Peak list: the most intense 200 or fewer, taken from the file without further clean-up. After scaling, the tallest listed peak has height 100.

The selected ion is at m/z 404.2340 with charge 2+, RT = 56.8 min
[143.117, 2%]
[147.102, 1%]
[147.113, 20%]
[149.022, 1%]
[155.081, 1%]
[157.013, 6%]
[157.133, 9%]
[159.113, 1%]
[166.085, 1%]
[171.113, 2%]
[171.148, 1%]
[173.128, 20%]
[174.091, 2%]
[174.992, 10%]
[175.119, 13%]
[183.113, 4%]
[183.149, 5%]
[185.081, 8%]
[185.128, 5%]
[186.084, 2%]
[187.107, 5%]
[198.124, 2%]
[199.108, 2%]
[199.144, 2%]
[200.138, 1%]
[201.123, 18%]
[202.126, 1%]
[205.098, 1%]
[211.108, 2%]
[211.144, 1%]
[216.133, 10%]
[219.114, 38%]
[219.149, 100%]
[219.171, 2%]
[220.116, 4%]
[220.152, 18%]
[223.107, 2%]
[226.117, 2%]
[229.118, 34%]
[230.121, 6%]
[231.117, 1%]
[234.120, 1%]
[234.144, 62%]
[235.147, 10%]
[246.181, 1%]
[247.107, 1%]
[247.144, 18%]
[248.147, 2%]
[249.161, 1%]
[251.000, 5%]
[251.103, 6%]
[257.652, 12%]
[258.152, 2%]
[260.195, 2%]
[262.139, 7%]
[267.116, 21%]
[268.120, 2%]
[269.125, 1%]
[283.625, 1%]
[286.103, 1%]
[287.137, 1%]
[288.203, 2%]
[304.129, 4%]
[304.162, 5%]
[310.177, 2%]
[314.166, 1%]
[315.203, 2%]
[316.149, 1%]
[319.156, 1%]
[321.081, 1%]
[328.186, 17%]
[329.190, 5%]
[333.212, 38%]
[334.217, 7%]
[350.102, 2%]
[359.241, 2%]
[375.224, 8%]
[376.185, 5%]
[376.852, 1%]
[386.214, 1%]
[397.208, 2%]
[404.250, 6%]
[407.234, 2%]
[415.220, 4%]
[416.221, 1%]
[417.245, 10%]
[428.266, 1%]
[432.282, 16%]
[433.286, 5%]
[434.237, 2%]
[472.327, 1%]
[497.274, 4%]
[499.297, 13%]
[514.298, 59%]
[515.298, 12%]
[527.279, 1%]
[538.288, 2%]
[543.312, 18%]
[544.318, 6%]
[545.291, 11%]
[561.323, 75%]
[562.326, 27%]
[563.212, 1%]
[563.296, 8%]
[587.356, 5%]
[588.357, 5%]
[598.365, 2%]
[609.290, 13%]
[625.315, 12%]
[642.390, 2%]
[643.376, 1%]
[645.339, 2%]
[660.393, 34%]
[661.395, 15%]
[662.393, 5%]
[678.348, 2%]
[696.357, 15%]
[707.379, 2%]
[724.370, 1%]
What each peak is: 147.11 is y1+ +K, 234.14 is y2+ +S, 333.21 is y3+ +V, 432.28 is y4+ +V, 561.32 is y5+ +E, 660.39 is y6+ +V, 247.14 is b2+ +FV, 376.19 is b3+ +E, 216.13 is y2-H2O+, 315.20 is y3-H2O+, 543.31 is y5-H2O+, 219.15 is a2+, 159.11 is int VS-CO, 171.15 is int VV-CO, 187.11 is int VS, 199.14 is int VV, 201.12 is int VE-CO, 211.11 is int VE-H2O, 229.12 is int VE, 310.18 is int VEV-H2O, 328.19 is int VEV, 415.22 is int EVVS, 202.13 is int VE-CO 13C, 220.15 is a2+ 13C, 230.12 is int VE 13C, 235.15 is y2+ 13C, 248.15 is b2+ 13C, 329.19 is int VEV 13C, 334.22 is y3+ 13C, 416.22 is int EVVS 13C, 433.29 is y4+ 13C, 544.32 is y5-H2O+ 13C, 562.33 is y5+ 13C, 661.40 is y6+ 13C, 662.39 is y6+ 13C2
Interpretation: FVEVVSK (99%)
Modifications: none; Calculated monoisotopic mass: 806.4538 Da; Error: -0.4 ppm; Neutral mass: 806.453 Da

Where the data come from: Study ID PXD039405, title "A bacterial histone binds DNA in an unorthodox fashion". Conditions of this sample: organism: Bdellovibrio bacteriovorus; material: cells; extract: whole cell extract; method: Q Exactive, HCD, 120 min gradient. Cleavage enzyme: trypsin. These are HCD spectra.